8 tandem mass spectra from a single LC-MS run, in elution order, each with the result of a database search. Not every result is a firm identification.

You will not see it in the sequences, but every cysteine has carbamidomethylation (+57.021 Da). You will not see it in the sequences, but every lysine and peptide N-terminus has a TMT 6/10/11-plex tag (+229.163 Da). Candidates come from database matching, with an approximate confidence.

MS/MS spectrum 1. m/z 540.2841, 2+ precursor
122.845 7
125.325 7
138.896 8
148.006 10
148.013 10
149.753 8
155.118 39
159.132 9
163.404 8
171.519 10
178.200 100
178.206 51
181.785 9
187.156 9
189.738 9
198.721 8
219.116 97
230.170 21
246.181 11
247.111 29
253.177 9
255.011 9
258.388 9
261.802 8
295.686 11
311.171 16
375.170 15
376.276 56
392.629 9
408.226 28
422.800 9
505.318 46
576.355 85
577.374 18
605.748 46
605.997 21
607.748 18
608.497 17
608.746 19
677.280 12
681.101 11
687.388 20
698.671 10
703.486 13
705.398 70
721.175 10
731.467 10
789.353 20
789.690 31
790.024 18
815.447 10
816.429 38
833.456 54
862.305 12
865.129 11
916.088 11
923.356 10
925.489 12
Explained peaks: -
Candidate sequences: unassigned

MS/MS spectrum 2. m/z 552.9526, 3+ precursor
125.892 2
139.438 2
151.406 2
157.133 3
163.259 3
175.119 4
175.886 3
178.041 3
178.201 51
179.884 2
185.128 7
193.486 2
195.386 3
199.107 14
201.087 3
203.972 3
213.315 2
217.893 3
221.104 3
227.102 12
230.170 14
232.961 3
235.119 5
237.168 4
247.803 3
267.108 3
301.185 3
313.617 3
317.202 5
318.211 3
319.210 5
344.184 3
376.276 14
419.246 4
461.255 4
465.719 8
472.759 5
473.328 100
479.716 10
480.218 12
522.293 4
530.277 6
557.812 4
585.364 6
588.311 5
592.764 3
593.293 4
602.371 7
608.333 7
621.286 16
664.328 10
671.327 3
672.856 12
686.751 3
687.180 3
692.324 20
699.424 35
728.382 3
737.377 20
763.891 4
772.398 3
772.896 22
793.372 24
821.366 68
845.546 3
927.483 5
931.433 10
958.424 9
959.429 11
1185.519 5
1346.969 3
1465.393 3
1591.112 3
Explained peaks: PE-CO internal (199.107), AE internal (201.087), PE internal (227.102), whole tag (230.170), HP internal (235.119), y2++ (237.168), EH internal (267.108), b1+ (317.202), y1+ (376.276), b3+ (461.255), y2+ (473.328), b7++ (479.716), b9++ (592.764), a4+ (593.293), y3+ (602.371), b4+ (621.286), a5+ (664.328), b5+ (692.324), y4+ (699.424), a6+ (793.372), b6+ (821.366), b7+ (958.424)
Candidate sequences:
1. SGSCAEHPEPK (99%)

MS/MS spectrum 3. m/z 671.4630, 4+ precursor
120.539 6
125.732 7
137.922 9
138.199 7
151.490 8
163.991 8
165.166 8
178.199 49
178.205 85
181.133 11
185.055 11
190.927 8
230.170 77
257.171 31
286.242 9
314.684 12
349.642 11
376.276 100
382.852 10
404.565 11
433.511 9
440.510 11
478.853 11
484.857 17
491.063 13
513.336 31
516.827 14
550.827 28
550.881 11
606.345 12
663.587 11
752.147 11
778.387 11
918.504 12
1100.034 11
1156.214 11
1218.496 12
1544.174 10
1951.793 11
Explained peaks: -
Candidate sequences: no confident match

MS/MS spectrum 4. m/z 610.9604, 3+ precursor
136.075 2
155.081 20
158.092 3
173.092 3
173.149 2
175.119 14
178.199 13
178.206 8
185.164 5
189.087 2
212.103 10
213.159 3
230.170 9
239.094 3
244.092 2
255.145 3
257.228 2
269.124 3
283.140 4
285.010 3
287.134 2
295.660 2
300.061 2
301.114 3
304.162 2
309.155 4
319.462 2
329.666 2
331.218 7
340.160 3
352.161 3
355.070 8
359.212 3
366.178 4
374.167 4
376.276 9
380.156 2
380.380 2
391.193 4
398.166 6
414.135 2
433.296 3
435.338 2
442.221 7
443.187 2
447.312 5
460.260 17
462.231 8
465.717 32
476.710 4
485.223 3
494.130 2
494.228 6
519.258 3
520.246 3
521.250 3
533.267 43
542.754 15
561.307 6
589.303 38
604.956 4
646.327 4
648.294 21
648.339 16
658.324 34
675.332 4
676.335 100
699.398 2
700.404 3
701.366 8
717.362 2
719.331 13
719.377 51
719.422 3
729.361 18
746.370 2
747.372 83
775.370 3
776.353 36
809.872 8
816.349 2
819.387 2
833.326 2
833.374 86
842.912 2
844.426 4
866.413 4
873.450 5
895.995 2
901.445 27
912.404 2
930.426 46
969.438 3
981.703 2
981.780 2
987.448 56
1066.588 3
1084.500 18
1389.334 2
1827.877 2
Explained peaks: PG internal (155.081), y1-NH3+ (158.092), y1+ (175.119), GPG internal (212.103), whole tag (230.170), GAD internal (244.092), GPGG internal (269.124), PGGA internal (283.140), y2-NH3+ (287.134), GGAD internal (301.114), y2+ (304.162), PGPG internal (309.155), b1+ (331.218), PGPGG internal (366.178), y3-NH3+ (374.167), y3+ (391.193), PGGAD internal (398.166), b2+ (460.260), y4+ (462.231), y10++ (465.717), y11-H2O++ (485.223), y11++ (494.228), y5+ (533.267), y12++ (542.754), a3+ (561.307), b3+ (589.303), precursor-H2O+++ (604.956), y6+ (648.294), a4+ (648.339), b4-H2O+ (658.324), b4+ (676.335), y7+ (719.331), a5+ (719.377), b5-H2O+ (729.361), b5+ (747.372), y8+ (776.353), y9-NH3+ (816.349), y9+ (833.374), b6+ (844.426), a7+ (873.450), b7+ (901.445), y10+ (930.426), y11-H2O+ (969.438), y11+ (987.448), y12+ (1084.500)
Candidate sequences:
1. TEESAPGPGGADAASER (99%)

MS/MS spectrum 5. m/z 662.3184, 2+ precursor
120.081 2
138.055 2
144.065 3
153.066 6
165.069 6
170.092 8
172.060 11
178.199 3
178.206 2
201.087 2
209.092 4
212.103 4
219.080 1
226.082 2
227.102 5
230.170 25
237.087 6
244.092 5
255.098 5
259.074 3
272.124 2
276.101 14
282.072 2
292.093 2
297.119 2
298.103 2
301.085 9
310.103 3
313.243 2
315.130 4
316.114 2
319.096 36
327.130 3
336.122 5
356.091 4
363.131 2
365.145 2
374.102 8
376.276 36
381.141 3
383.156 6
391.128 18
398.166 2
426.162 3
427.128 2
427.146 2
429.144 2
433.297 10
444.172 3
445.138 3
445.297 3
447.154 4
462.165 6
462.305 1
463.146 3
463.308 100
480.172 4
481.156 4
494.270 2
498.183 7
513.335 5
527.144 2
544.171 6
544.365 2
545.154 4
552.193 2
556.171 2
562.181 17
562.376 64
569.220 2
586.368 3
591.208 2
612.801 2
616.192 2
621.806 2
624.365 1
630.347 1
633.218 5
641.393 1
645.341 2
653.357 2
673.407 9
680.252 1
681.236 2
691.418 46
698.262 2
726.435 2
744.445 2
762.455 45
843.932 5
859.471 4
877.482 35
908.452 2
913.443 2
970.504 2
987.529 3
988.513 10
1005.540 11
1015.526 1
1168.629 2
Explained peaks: -
Candidate sequences: not identified

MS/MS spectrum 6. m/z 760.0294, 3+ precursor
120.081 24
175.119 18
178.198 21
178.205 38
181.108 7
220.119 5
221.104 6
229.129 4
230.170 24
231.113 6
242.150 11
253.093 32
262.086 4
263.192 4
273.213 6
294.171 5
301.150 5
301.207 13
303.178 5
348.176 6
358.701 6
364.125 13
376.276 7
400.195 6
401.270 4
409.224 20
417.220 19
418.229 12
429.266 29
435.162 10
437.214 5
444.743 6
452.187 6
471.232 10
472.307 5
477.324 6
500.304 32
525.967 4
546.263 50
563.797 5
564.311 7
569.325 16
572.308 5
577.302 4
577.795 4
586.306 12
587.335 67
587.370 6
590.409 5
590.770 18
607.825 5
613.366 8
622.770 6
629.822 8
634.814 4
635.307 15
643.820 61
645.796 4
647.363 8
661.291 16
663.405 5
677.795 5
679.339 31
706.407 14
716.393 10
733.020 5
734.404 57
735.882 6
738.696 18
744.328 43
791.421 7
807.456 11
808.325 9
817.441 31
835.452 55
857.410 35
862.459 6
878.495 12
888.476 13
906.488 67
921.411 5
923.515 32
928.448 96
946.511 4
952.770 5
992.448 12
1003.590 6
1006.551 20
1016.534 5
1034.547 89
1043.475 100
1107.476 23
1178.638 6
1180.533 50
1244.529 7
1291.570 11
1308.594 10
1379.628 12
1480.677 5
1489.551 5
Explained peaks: immonium F (120.081), y1+ (175.119), whole tag (230.170), HD internal (253.093), a1+ (273.213), TAQ internal (301.150), b1+ (301.207), y2+ (303.178), y3-NH3+ (400.195), a2+ (401.270), y3+ (417.220), b2+ (429.266), HDAL internal (437.214), AQHD internal (452.187), a3+ (472.307), b3+ (500.304), y4+ (546.263), b4-H2O+ (569.325), b9-H2O++ (577.302), b9-NH3++ (577.795), b9++ (586.306), b4+ (587.335), y10-CH4SO++ (590.770), y10++ (622.770), b10-H2O++ (634.814), b10-NH3++ (635.307), b10++ (643.820), y5+ (661.291), y11-H2O++ (677.795), b11++ (679.339), a5+ (706.407), b5-H2O+ (716.393), b5+ (734.404), b12++ (735.882), precursor-CH4SO+++ (738.696), y6-CH4SO+ (744.328), a6+ (807.456), y6+ (808.325), b6-H2O+ (817.441), b6+ (835.452), y7-CH4SO+ (857.410), a7+ (878.495), b7-H2O+ (888.476), b7+ (906.488), y7+ (921.411), y8-CH4SO+ (928.448), y8+ (992.448), a8+ (1006.551), b8-H2O+ (1016.534), b8+ (1034.547), b17-H2O++ (1043.475), y9+ (1107.476), y10-CH4SO+ (1180.533), y10+ (1244.529), y11-CH4SO+ (1308.594), y12-CH4SO+ (1379.628), y13-CH4SO+ (1480.677)
Candidate sequences:
1. AQASFTAQHDALM(ox)DENQR (99%)

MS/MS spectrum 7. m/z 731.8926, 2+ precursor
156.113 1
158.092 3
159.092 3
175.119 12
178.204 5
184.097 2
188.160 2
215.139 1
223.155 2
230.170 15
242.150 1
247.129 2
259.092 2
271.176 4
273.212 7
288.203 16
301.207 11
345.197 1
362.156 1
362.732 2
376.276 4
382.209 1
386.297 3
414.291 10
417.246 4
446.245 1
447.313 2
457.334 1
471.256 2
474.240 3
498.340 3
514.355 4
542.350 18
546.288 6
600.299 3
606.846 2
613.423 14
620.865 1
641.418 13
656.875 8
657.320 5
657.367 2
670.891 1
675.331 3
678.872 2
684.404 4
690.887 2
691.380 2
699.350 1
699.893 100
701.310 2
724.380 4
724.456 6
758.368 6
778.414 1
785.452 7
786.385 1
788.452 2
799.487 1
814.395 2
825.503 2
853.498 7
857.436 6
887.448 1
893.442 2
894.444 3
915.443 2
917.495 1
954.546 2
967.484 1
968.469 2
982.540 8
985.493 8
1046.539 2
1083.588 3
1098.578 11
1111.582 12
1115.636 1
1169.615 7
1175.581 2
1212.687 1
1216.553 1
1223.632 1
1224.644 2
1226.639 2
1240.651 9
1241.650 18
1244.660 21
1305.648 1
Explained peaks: y1-NH3+ (158.092), y1+ (175.119), whole tag (230.170), y2-NH3+ (271.176), a1+ (273.212), y2+ (288.203), b1+ (301.207), a2+ (386.297), b2+ (414.291), y3+ (417.246), a3+ (514.355), b3+ (542.350), y4+ (546.288), a4+ (613.423), b4+ (641.418), y5-H2O+ (657.320), y5+ (675.331), precursor-CH4SO++ (699.893), b5-CH4SO+ (724.456), y6-CH4SO+ (758.368), b5+ (788.452), b6-CH4SO+ (853.498), y7-CH4SO+ (857.436), b6+ (917.495), b7-CH4SO+ (982.540), y8-CH4SO+ (985.493), b7+ (1046.539), y9-CH4SO+ (1098.578), b8-CH4SO+ (1111.582), b8+ (1175.581)
Candidate sequences:
1. ALQVM(ox)EEELR (99%)

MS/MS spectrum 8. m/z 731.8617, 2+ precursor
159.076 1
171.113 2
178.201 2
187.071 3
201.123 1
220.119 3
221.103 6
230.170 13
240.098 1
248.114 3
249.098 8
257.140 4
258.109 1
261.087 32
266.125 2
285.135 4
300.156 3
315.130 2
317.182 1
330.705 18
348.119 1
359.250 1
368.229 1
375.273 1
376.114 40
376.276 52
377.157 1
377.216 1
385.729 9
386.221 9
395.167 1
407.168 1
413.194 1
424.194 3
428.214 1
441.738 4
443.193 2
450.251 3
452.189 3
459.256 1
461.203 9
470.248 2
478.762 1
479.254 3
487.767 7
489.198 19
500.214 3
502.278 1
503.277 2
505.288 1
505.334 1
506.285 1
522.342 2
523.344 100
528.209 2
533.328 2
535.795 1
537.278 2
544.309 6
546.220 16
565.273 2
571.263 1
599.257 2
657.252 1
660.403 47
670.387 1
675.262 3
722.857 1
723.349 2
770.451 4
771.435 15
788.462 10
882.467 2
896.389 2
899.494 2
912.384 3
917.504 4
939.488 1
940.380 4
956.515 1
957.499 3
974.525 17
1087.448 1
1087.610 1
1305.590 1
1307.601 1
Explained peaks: -
Candidate sequences: unidentified

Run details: Species sampled: Mus musculus. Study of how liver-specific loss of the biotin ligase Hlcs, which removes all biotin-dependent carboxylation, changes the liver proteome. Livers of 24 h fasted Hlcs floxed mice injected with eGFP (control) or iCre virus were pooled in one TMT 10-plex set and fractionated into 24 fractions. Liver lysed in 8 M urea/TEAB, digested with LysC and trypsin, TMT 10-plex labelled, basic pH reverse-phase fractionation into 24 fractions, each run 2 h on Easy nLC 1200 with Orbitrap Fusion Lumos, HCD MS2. Cleavage enzyme: trypsin. Spectra were recorded on Orbitrap Fusion Lumos using HCD fragmentation.